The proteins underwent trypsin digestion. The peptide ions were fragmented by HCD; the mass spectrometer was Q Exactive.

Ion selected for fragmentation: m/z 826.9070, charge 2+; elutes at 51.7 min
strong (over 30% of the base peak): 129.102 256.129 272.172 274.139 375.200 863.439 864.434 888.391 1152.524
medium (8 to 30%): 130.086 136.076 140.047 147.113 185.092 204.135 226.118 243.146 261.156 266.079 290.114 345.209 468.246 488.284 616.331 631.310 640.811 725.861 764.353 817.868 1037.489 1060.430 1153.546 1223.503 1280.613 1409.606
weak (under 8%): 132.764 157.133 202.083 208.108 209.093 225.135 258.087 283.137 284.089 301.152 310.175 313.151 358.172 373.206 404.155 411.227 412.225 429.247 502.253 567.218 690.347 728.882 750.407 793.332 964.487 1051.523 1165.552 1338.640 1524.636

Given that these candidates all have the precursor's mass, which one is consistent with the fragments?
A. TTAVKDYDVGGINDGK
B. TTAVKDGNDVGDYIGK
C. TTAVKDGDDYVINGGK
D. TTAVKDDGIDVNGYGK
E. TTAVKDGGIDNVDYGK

Candidate C: TTAVKDGDDYVINGGK. Matched b and y ions by option: 11 for A, 11 for B, 16 for C, 11 for D and 11 for E.

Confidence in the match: 0.99
Fragment ions: 147.11 (y1) | 204.14 (y2) | 261.16 (y3) | 375.20 (y4) | 488.28 (y5) | 750.41 (y7) | 1037.49 (y10) | 1152.52 (y11) | 1280.61 (y12) | 640.81 (y12(2+)) | 690.35 (y13(2+)) | 725.86 (y14(2+)) | 274.14 (b3) | 373.21 (b4) | 616.33 (b6) | 1165.55 (b11) | 129.10 (y1-18) | 130.09 (y1-17) | 243.15 (y3-18) | 358.17 (y4-17) | 185.09 (b2-18) | 256.13 (b3-18) | 631.31 (b12-17(2+)) | 301.15 (int. KDG) | 136.08 (Imm-Y)